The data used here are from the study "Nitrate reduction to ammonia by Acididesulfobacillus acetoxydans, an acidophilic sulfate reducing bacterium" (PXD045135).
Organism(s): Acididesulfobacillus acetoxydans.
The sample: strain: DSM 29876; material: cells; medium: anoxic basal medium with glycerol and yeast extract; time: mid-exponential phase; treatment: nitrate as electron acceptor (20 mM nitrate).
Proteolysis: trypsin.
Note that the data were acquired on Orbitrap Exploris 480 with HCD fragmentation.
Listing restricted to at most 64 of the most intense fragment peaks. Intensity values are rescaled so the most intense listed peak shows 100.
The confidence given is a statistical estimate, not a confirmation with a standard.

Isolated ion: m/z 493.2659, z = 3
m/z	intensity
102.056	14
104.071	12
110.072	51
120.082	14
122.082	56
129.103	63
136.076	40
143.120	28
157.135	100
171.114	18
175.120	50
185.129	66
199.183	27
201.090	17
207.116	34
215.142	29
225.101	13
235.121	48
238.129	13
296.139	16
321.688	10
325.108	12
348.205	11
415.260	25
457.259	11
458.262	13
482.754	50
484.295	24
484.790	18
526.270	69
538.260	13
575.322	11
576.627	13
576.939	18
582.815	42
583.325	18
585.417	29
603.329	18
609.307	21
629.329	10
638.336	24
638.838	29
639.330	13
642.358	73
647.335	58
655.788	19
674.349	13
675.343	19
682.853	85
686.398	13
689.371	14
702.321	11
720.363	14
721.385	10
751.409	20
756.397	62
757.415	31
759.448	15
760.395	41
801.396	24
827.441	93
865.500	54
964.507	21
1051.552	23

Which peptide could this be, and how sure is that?
- LAEISHANPEQLR - 0.99

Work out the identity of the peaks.
mz,ion
175.120,y1 +R
642.358,y5
756.397,y6 +N
827.441,y7 +A
964.507,y8 +H
482.754,y8++
526.270,y9++ +S
582.815,y10++ +I
647.335,y11++ +E
682.853,y12++ +A
185.129,b2 +LA
157.135,a2
201.090,internal AE
225.101,internal SH
296.139,internal SHA
102.056,E immonium
110.072,H immonium

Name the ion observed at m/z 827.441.
Peak at m/z 827.441, assigned y7: the last 7 residues (ANPEQLR), charge 1+.